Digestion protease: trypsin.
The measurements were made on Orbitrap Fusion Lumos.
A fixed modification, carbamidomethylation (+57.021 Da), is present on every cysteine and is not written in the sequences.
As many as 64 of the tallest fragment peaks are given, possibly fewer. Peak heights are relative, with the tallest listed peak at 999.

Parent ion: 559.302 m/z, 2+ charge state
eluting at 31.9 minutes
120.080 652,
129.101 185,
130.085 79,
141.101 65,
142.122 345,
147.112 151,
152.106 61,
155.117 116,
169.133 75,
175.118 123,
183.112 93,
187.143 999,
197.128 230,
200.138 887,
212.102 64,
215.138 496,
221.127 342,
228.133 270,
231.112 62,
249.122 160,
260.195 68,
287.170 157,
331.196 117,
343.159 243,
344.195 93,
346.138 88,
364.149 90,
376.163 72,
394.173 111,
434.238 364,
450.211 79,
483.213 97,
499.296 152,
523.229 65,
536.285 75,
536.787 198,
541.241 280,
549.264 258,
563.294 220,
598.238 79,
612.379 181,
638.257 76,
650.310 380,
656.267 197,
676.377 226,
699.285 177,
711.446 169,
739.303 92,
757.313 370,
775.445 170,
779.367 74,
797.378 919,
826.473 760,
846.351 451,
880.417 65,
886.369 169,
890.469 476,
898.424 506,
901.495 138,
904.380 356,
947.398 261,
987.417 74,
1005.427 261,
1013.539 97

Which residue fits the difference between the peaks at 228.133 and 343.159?
The step is 115.026; aspartate (D) has residue mass 115.027 and matches it.

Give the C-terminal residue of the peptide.
R, that is, arginine.

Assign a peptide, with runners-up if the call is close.
NIDVILM[+15.9949]QR, confident, 99%

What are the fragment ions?
y1 175.118
a2 200.138
b2 228.133
b3 343.159
y3 450.211
y4-64 499.296
y4 563.294
y5-64 612.379
y5 676.377
y6-64 711.446
y6 775.445
y7-64 826.473
y7 890.469

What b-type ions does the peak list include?
b2 and b3.

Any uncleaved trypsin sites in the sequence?
Zero missed sites.

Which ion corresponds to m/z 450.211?
The peak at m/z 450.211 comes from y3, that is, the last 3 residues (MQR), charge 1+.

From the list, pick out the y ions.
y1, y3, y4, y5, y6 and y7.